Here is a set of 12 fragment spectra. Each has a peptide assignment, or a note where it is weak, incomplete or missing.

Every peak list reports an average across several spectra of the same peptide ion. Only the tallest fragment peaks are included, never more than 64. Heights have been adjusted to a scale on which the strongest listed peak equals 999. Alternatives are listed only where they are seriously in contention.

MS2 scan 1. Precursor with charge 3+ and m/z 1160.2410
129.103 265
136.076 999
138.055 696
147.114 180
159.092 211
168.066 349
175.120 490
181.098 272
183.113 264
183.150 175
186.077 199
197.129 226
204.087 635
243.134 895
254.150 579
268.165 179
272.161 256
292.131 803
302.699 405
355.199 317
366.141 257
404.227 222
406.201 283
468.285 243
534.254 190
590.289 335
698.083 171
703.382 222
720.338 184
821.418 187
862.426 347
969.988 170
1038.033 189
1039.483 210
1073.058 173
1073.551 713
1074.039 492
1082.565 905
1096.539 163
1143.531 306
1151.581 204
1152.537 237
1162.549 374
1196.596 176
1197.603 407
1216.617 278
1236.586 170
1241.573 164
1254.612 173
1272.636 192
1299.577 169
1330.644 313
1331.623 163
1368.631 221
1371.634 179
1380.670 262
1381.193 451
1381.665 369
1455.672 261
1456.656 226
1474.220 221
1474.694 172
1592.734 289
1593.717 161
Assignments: 175.120 = y1, 404.227 = y4, 590.289 = y6, 703.382 = y7, 1368.631 = y13, 1455.672 = y14, 1592.734 = y15, 272.161 = b3, 1236.586 = y12-17, 183.113 = b2-18, 254.150 = b3-18, 468.285 = b5-18, 1272.636 = b12-18, 1330.644 = b25-17^2+, 136.076 = imm(Y), 1456.656 = y14 13C, 1593.717 = y15 13C
Best match: LSALTLEGVDYQLNGVNVHSDSYNSVLGEAGTR
ID confidence: fairly high, 90%
PTMs: none
Bond coverage: 8 of 32
Stretches of unproven order: L1-A3, L4-V18, D21-V26, G28-E29, A30-T32

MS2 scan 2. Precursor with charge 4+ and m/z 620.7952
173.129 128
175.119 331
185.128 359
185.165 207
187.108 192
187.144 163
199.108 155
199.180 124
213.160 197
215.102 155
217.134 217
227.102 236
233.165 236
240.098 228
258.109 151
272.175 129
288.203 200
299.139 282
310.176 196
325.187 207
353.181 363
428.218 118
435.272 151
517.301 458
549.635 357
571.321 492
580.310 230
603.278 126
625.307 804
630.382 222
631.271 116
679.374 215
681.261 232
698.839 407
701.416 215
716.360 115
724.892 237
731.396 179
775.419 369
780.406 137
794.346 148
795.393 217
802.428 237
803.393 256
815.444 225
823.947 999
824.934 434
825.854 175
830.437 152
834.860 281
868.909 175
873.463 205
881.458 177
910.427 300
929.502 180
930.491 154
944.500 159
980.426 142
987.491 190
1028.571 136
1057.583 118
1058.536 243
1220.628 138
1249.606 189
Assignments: 310.176 = y2, 803.393 = y12^2+, 868.909 = y13^2+
Best match: LPFDDGVMSQYKENYFHVYK
ID confidence: low, 60%

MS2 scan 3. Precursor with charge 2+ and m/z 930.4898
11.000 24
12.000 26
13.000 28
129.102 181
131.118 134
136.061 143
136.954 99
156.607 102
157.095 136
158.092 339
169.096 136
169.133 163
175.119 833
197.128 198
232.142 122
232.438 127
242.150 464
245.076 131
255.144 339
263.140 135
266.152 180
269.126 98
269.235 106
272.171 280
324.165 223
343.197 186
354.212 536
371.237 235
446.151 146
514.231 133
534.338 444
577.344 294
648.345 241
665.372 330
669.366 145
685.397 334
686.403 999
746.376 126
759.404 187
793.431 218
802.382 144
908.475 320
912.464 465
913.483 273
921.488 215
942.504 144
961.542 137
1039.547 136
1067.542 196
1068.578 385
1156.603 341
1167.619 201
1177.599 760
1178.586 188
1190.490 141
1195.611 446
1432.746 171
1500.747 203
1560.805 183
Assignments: 175.119 = y1, 272.171 = y2, 665.372 = y6, 793.431 = y7, 1177.599 = y11, 759.404 = y14^2+, 242.150 = b2, 343.197 = b3, 1067.542 = b10, 1195.611 = b11, 158.092 = y1-17, 255.144 = y2-17, 648.345 = y6-17, 1500.747 = y14-17, 1178.586 = b11-17, 1039.547 = a10, 1167.619 = a11, 921.488 = parent-18^2+, 266.152 = int(PPA)
Best match: LQTPSRPASEQPPAQPR
ID confidence: fairly high, 90%
PTMs: none
Bond coverage: 7 of 16
Stretches of unproven order: L1-Q2, P4-R6, P7-E10, P12-Q15

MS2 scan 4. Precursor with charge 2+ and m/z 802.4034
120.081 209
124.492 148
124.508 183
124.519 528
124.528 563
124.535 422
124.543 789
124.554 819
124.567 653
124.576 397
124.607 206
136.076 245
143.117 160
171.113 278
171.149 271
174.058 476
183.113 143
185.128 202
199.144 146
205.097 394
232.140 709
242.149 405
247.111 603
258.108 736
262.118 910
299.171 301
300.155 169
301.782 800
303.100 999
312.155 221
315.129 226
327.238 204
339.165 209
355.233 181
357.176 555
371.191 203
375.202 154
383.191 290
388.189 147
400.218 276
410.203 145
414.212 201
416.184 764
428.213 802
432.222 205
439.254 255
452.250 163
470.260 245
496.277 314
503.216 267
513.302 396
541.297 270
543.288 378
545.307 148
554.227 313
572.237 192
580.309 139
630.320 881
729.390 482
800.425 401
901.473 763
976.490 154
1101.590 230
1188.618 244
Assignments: 232.140 = y2, 543.288 = y5, 630.320 = y6, 729.390 = y7, 800.425 = y8, 901.473 = y9, 1101.590 = y11, 1188.618 = y12, 174.058 = b1, 303.100 = b2, 416.184 = b3, 503.216 = b4, 572.237 = b5-18, 388.189 = a3, 312.155 = int(PVD)
Best match: (ac)-MELSSLTAVSPVDGR
ID confidence: high, 99%
PTMs: acetylation on the N-terminus
Bond coverage: 10 of 14
Stretches of unproven order: S5-L6, P11-D13, G14-R15

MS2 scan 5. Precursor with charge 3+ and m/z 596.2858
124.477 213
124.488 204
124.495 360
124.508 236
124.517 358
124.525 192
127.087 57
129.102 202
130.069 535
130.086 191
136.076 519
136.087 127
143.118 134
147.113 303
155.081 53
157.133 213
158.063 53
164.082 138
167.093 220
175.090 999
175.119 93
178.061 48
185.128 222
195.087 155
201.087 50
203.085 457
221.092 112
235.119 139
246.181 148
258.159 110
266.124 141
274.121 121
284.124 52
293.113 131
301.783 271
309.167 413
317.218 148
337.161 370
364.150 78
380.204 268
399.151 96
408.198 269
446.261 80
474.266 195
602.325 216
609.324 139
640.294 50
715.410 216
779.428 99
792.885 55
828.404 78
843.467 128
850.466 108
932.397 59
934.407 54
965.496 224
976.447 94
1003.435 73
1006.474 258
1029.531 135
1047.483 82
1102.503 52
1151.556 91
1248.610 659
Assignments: 147.113 = y1, 246.181 = y2, 317.218 = y3, 446.261 = y4, 609.324 = y5, 779.428 = y7, 850.466 = y8, 965.496 = y9, 1151.556 = y11, 1248.610 = y12, 792.885 = y16^2+, 828.404 = y17^2+, 203.085 = b2, 274.121 = b3, 129.102 = y1-18, 130.086 = y1-17, 175.090 = a2, 266.124 = int(AGH), 284.124 = int(PGE), 337.161 = int(AAGH), 364.150 = int(YEA), 399.151 = int(PGED), 136.076 = imm(Y)
Best match: MAAAGHPGEDAGLYEAVK
ID confidence: high, 99%
PTMs: none
Bond coverage: 13 of 17
Stretches of unproven order: A4-H6, G8-E9, G12-L13

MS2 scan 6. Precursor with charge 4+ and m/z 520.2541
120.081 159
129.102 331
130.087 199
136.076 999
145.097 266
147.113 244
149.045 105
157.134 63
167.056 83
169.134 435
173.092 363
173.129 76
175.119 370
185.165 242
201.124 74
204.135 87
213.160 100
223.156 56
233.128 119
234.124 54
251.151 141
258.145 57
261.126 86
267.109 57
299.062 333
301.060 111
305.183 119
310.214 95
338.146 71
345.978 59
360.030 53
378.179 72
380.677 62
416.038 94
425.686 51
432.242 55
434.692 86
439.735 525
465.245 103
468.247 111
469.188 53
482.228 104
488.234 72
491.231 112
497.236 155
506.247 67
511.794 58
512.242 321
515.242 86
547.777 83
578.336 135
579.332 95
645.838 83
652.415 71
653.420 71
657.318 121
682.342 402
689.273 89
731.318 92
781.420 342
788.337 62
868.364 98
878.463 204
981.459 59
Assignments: 147.113 = y1, 378.179 = y3, 515.242 = y4, 731.318 = y6, 868.364 = y7, 434.692 = y7^2+, 981.459 = y8, 491.231 = y8^2+, 547.777 = y9^2+, 645.838 = y11^2+, 469.188 = b4, 689.273 = b6, 788.337 = b7, 129.102 = y1-18, 130.087 = y1-17, 201.124 = y2-17, 497.236 = y4-18, 425.686 = y7-18^2+, 482.228 = y8-18^2+, 310.214 = int(PVI), 338.146 = int(AEH), 136.076 = imm(Y)
Best match: MAEHYGVPVILHTDHC(cam)AK
ID confidence: high, 99%
PTMs: carbamidomethylation on C16
Bond coverage: 10 of 17
Stretches of unproven order: M1-H4, Y5-G6, P8-V9, T13-D14, C16-A17

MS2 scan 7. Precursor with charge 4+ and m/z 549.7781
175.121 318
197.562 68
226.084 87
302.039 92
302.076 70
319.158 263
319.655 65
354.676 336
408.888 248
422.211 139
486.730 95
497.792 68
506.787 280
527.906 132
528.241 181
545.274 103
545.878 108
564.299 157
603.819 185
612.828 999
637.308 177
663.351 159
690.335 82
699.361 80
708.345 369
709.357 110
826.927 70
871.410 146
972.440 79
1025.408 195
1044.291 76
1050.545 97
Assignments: 175.121 = y1, 506.787 = y9^2+, 564.299 = y10^2+, 612.828 = y11^2+, 408.888 = y11^3+, 663.351 = y12^2+, 637.308 = b5, 319.158 = b5^2+, 708.345 = b6, 354.676 = b6^2+, 871.410 = b7, 486.730 = b8^2+, 603.819 = y11-18^2+, 690.335 = b6-18, 545.274 = parent-18^4+, 319.655 = b5^2+ 13C, 709.357 = b6 13C
Best match: LRHDDAYTPDNVAGKRPDR
ID confidence: fairly high, 90%
PTMs: none
Bond coverage: 7 of 18
Stretches of unproven order: L1-D5, N11-D18

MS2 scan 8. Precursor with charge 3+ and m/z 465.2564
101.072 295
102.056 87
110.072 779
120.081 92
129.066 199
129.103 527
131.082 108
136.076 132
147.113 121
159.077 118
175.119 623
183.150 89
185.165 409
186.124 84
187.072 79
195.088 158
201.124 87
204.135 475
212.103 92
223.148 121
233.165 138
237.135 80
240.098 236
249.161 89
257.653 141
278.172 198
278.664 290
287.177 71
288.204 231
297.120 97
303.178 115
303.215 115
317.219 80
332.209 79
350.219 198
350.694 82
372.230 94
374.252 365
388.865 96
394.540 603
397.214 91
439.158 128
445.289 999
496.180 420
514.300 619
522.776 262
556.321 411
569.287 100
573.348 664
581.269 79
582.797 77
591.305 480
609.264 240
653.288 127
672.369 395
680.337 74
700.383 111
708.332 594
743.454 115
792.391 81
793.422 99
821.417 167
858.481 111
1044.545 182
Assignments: 175.119 = y1, 303.215 = y2, 374.252 = y3, 445.289 = y4, 223.148 = y4^2+, 573.348 = y5, 287.177 = y5^2+, 743.454 = y7, 372.230 = y7^2+, 858.481 = y8, 1044.545 = y10, 522.776 = y10^2+, 591.305 = y11^2+, 394.540 = y11^3+, 350.219 = b3, 708.332 = b7, 821.417 = b8, 556.321 = y5-17, 278.664 = y5-17^2+, 582.797 = y11-17^2+, 332.209 = b3-18, 185.165 = a2, 680.337 = a7, 793.422 = a8, 159.077 = int(GE-28), 187.072 = int(GE), 195.088 = int(HG), 237.135 = int(VH), 439.158 = int(HGED), 101.072 = imm(Q), 102.056 = imm(E), 110.072 = imm(H)
Best match: LVHGEDGLQAAKR
ID confidence: high, 99%
PTMs: none
Bond coverage: 10 of 12
Stretches of unproven order: L1-V2, G4-E5

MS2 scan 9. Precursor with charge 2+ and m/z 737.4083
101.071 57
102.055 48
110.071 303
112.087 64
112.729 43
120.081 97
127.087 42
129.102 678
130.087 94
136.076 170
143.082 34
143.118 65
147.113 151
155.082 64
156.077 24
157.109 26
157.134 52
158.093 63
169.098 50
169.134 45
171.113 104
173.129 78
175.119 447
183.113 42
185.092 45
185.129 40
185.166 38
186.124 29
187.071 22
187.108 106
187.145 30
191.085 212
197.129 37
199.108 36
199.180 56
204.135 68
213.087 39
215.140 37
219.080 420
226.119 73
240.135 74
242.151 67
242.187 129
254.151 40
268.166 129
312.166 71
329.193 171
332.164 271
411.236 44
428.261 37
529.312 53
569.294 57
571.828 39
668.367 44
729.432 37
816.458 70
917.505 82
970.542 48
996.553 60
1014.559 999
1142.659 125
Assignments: 175.119 = y1, 329.193 = y3, 428.261 = y4, 529.312 = y5, 729.432 = y7, 816.458 = y8, 917.505 = y9, 1014.559 = y10, 1142.659 = y11, 571.828 = y11^2+, 219.080 = b2, 332.164 = b3, 157.109 = y1-18, 158.093 = y1-17, 312.166 = y3-17, 411.236 = y4-17, 996.553 = y10-18, 155.082 = b2-64, 268.166 = b3-64, 191.085 = a2, 157.134 = int(AL-28), 169.134 = int(VP-28), 171.113 = int(PT-28), 185.129 = int(AL), 187.145 = int(IT-28), 197.129 = int(VP), 199.108 = int(PT), 215.140 = int(IT), 242.187 = int(LK), 254.151 = int(VPG), 112.087 = imm(R-17)
Best match: M(ox)ALKPTSSITVPGR
ID confidence: high, 99%
PTMs: oxidation on M1
Bond coverage: 10 of 13
Stretches of unproven order: M1-A2, S8-I9, P12-G13

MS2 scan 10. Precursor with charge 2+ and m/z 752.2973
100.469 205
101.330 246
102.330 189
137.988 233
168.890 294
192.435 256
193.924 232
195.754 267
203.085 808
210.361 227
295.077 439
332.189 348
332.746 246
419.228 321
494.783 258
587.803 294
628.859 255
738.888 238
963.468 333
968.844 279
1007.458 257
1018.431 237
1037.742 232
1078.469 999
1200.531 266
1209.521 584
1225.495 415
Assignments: 332.189 = y3, 419.228 = y4, 963.468 = y9, 1078.469 = y10, 1209.521 = y11, 295.077 = b2
Best match: M(ox)M(ox)MDSSNQQSNAK
ID confidence: fairly high, 90%
PTMs: oxidation on M1 and oxidation on M2
Bond coverage: 5 of 12
Stretches of unproven order: S5-Q9, N11-K13

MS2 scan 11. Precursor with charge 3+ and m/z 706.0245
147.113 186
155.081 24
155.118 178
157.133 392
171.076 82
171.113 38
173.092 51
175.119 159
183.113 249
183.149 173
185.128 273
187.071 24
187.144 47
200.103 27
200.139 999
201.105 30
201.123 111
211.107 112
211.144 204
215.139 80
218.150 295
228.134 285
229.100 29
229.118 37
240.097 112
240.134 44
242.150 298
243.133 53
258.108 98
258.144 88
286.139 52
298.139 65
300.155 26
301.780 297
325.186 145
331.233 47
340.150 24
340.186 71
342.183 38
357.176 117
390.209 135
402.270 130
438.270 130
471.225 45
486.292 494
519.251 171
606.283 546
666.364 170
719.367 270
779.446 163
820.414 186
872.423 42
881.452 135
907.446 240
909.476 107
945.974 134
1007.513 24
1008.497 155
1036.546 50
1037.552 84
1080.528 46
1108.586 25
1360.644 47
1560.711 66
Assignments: 175.119 = y1, 390.209 = y3, 519.251 = y4, 606.283 = y5, 719.367 = y6, 820.414 = y7, 907.446 = y8, 1008.497 = y9, 211.144 = b2, 909.476 = b8, 183.149 = a2, 342.183 = int(PMI), 471.225 = int(PMIE)
Best match: LPLN(deam)PMIEQATSTLSESQR
ID confidence: fairly high, 95%
Runners-up: LPLNPMIEQ(deam)ATSTLSESQR - very low, 5%
The site of the modification is ambiguous.
PTMs: deamidation on N4
Bond coverage: 10 of 18
Stretches of unproven order: L1-P2, L3-E8, Q9-A10, S17-Q18

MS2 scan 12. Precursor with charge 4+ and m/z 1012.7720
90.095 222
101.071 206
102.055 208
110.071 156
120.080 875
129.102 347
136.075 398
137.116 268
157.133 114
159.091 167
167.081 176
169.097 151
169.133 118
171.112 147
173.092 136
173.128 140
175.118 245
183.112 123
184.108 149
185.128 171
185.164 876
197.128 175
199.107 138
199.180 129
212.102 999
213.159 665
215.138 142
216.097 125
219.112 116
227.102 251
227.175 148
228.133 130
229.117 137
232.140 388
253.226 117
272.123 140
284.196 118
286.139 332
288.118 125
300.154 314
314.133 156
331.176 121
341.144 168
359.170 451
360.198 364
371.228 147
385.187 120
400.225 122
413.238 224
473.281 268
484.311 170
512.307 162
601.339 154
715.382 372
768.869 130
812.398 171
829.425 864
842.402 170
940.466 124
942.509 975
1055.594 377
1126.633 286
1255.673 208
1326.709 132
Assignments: 175.118 = y1, 232.140 = y2, 360.198 = y3, 473.281 = y4, 601.339 = y5, 715.382 = y6, 829.425 = y7, 942.509 = y8, 1055.594 = y9, 1126.633 = y10, 1255.673 = y11, 1326.709 = y12, 213.159 = b2, 284.196 = b3, 512.307 = b5, 812.398 = y7-17, 185.164 = a2, 484.311 = a5, 157.133 = int(AI-28), 169.097 = int(AP), 171.112 = int(VA), 184.108 = int(PN-28), 185.128 = int(AI), 199.107 = int(PE-28), 199.180 = int(II-28), 212.102 = int(PN), 219.112 = int(FA), 227.102 = int(PE), 227.175 = int(II), 228.133 = int(IN), 229.117 = int(DL), 272.123 = int(AEA), 286.139 = int(VAD), 288.118 = int(SEA), 300.154 = int(ADL), 314.133 = int(PES), 359.170 = int(PNF), 371.228 = int(KEI), 101.071 = imm(Q), 102.055 = imm(E), 120.080 = imm(F), 136.075 = imm(Y)
Best match: LVADLPESFYTQAAKEISLSEAPNFAEAIINNQIQGR
ID confidence: fairly high, 90%
PTMs: none
Bond coverage: 15 of 36
Stretches of unproven order: L1-V2, D4-L5, P6-F25

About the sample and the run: The specimen is from Escherichia coli. Fragmentation was carried out by HCD.